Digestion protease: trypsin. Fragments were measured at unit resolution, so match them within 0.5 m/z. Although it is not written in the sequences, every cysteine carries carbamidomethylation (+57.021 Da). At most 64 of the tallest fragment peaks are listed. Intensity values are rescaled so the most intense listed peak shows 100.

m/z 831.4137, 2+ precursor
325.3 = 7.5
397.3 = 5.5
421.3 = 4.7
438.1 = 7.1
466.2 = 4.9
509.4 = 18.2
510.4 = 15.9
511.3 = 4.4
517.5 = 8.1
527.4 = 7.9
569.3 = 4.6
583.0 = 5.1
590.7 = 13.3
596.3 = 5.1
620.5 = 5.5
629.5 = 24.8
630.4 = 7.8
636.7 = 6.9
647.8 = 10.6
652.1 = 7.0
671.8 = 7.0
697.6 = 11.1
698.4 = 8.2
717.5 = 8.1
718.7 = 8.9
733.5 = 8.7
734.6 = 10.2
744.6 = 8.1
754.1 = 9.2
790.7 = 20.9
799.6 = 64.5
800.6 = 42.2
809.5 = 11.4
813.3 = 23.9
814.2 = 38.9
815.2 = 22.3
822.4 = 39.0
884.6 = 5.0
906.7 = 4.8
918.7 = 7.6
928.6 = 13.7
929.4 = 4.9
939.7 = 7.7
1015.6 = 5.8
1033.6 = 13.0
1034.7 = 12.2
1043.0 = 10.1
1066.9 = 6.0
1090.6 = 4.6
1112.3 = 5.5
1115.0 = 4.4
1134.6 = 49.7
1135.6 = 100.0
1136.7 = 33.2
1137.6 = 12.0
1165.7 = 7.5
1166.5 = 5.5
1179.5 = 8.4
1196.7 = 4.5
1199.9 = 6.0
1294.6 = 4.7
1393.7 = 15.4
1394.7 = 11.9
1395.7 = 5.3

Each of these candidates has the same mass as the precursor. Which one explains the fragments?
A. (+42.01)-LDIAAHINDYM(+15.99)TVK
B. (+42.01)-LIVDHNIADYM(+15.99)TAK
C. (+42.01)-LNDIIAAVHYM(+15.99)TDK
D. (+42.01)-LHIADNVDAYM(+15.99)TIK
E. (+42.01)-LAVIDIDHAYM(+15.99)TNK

B

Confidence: 0.85
Marked peaks: 466.2 [y4], 517.5 [b9^2], 620.5 [b5], 629.5 [y5], 630.4 [y5 13C], 647.8 [y11^2], 697.6 [y12^2], 717.5 [b6-NH3], 734.6 [b6], 744.6 [y6], 754.1 [y13^2], 822.4 [prec-H2O^2], 918.7 [b8], 928.6 [y8], 929.4 [y8 13C], 1015.6 [b9-H2O], 1033.6 [b9], 1179.5 [y10], 1196.7 [b10], 1294.6 [y11], 1393.7 [y12], 1394.7 [y12 13C]